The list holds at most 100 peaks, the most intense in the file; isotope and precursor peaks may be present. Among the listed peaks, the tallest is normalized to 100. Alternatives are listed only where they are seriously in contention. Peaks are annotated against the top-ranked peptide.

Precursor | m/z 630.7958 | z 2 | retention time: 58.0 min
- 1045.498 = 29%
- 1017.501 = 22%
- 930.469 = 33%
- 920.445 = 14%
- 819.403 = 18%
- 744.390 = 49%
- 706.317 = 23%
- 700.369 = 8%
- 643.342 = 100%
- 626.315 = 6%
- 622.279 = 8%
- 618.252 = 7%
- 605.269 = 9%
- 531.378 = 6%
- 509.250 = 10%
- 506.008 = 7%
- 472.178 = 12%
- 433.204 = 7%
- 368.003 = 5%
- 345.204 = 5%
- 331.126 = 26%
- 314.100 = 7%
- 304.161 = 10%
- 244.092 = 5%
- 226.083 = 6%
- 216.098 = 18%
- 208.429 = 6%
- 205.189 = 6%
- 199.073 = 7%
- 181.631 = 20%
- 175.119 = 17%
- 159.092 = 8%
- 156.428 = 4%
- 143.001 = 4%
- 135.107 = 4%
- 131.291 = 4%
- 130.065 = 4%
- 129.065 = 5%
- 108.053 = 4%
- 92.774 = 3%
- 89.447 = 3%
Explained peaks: 159.092 = imm(W) | 175.119 = y(1) | 199.073 = b(2)-17 | 216.098 = b(2) | 304.161 = y(2) | 314.100 = b(3)-17 | 331.126 = b(3) | 433.204 = y(3) | 618.252 = b(5) | 622.279 = prec-17^2 | 626.315 = y(5)-17 | 643.342 = y(5) | 744.390 = y(6) | 930.469 = y(7) | 1045.498 = y(8)
Best hit: TNDWTPLEER
Reliability: near certain
Mods: none | Chemical formula: C54H81N15O20 | Mass error: -0.9 ppm | Explained intensity: 61% | Measured neutral mass: 1259.577 Da

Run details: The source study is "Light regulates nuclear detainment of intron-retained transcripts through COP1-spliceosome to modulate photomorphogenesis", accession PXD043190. The sample was obtained from Arabidopsis thaliana. Proteins were digested with trypsin. Acquired on Orbitrap Fusion with HCD.